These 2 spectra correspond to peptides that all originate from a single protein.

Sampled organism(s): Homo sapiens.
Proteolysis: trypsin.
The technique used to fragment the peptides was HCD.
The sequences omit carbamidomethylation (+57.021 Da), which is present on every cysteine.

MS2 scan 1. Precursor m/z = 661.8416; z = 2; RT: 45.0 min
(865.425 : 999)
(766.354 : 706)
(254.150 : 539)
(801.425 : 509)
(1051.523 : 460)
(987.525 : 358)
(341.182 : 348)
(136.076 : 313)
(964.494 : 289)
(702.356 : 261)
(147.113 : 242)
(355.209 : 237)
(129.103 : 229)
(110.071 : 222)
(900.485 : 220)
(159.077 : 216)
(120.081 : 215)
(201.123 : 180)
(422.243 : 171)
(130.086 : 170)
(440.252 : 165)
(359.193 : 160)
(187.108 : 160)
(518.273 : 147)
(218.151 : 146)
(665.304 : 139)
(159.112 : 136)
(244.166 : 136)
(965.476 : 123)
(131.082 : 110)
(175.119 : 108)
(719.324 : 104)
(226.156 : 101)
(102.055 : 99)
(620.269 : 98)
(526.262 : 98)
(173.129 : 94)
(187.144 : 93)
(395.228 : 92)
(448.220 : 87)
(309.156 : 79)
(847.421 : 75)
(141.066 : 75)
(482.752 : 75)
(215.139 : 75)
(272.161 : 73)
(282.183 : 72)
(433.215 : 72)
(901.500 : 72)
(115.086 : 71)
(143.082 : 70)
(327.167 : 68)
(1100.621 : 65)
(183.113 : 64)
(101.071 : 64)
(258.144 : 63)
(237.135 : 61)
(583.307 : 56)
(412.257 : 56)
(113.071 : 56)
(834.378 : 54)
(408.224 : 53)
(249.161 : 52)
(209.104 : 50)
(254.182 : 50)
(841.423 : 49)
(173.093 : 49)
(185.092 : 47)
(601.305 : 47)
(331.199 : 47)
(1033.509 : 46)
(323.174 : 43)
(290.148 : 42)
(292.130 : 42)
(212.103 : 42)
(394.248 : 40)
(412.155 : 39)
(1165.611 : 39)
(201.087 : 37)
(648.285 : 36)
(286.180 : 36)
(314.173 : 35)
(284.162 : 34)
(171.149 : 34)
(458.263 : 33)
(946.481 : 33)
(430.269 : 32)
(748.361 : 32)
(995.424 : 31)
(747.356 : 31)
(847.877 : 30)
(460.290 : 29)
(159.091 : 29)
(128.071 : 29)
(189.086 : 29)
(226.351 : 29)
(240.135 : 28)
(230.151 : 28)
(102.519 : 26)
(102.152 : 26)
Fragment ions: y_1 147.113; y_2 218.151; y_3 355.209; y_4 518.273; y_5 665.304; y_6 766.354; y_7 865.425; y_7++ 433.215; y_8 964.494; y_8++ 482.752; y_9 1051.523; y_9++ 526.262; b_2 159.077; b_3 272.161; b_4 359.193; b_5 458.263; y_1-H2O 129.103; y_1-NH3 130.086; y_2-NH3 201.123; y_5-NH3 648.285; y_6-CH4SO 702.356; y_7-CH4SO 801.425; y_7-H2O 847.421; y_8-H2O 946.481; y_9-CH4SO 987.525; y_9-H2O 1033.509; b_2-H2O 141.066; b_3-H2O 254.150; b_4-H2O 341.182; b_5-H2O 440.252; a_2 131.082; a_3 244.166; a_4 331.199; a_5 430.269; internal SV-CO 159.112; internal SV 187.108; internal TL-CO 187.144; internal HA 209.104; internal TL 215.139; internal TM(+15.99)Y 412.155; immonium H 110.071; immonium Y 136.076
First choice: GTLSVVTM(+15.99)YHAK, probability 99%

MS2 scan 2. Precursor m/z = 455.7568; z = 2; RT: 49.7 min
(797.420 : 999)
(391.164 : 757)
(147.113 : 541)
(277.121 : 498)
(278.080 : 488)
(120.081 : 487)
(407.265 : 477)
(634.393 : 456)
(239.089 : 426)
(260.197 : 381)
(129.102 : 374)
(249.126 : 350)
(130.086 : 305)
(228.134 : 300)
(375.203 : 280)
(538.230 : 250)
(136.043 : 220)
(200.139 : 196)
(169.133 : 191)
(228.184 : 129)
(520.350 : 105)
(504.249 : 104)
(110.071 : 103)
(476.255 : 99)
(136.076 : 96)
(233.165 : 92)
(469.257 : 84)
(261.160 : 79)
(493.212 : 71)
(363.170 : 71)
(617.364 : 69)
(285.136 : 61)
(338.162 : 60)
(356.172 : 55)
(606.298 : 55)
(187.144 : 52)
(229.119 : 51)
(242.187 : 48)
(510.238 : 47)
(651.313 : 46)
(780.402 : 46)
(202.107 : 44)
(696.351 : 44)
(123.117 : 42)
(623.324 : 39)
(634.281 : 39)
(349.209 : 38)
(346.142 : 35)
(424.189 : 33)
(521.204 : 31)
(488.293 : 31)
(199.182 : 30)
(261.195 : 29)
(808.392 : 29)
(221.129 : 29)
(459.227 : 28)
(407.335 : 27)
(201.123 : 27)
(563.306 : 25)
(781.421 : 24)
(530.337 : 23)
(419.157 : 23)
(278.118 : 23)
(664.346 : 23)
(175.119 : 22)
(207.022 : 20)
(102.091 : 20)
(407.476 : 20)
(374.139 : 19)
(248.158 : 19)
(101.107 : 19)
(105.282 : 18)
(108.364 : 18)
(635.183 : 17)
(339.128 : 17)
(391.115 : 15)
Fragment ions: y_1 147.113; y_2 260.197; y_3 407.265; y_4 520.350; y_5 634.393; y_6 797.420; b_2 277.121; b_3 391.164; b_4 504.249; b_5 651.313; y_1-H2O 129.102; y_1-NH3 130.086; y_2-H2O 242.187; y_5-NH3 617.364; y_6-NH3 780.402; b_3-NH3 374.139; a_2 249.126; a_3 363.170; a_4 476.255; a_5 623.324; internal NI-CO 200.139; internal NI 228.134; internal IF-CO 233.165; internal IF 261.160; internal M(+31.99)N 278.080; internal NIF 375.203; internal M(+31.99)NIF 538.230; immonium K 101.107; immonium F 120.081
First choice: LM(+31.99)NIFLK, probability 90%

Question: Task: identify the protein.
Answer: Complement C3 (C3, P01024).